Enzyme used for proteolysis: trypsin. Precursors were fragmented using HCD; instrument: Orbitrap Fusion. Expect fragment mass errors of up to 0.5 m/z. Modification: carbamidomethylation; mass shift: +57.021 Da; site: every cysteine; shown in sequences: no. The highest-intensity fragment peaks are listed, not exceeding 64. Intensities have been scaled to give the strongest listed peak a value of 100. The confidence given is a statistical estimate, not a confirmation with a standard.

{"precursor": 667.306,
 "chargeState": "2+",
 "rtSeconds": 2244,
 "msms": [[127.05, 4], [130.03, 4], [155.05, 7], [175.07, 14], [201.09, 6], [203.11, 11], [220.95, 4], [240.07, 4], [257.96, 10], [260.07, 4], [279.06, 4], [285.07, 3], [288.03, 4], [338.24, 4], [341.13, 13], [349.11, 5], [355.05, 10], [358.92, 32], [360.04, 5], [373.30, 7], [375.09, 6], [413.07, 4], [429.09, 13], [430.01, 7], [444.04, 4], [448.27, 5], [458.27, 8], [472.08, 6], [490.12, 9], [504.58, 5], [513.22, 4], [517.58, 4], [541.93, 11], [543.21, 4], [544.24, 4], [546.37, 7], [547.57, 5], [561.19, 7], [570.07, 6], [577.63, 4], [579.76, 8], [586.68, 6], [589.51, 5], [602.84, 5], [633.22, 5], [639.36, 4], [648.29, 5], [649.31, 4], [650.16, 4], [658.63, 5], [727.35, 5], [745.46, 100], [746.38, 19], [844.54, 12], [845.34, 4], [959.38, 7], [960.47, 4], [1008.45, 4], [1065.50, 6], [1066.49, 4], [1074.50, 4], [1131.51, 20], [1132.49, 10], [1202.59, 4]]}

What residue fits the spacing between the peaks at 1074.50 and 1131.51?
The residue matching the gap of 57.01 is glycine (G), residue mass 57.02.

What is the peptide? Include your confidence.
MAGDDVPAEVSSR 99%

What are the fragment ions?
349.11: y3
448.27: y4
648.29: y6
745.46: y7
373.30: y7++
844.54: y8
959.38: y9
1074.50: y10
1131.51: y11
1202.59: y12
203.11: b2
260.07: b3
375.09: b4
490.12: b5
727.35: y7-H2O
472.08: b5-H2O
561.19: a6
175.07: y1 or a2
746.38: y7 isotope
960.47: y9 isotope
1132.49: y11 isotope